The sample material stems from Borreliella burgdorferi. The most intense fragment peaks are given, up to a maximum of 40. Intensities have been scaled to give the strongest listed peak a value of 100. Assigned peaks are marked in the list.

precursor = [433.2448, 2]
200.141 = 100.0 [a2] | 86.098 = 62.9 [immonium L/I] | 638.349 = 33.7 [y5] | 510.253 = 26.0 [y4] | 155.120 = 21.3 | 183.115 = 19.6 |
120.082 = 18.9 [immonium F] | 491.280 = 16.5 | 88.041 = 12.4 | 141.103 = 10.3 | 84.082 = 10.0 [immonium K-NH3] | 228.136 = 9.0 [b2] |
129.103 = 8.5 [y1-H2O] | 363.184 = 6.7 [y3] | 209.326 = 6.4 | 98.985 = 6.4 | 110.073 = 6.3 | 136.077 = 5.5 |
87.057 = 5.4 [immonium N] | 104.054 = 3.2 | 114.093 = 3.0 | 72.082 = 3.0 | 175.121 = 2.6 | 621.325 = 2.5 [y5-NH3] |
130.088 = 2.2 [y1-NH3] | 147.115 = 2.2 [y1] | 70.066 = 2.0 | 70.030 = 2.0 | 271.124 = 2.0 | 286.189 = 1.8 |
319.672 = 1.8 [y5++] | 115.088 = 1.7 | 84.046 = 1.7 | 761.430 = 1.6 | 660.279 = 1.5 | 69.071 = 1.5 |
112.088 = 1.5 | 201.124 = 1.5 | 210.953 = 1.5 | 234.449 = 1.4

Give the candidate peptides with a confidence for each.
LNKFN(+0.98)TK [98%]

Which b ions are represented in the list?
b2.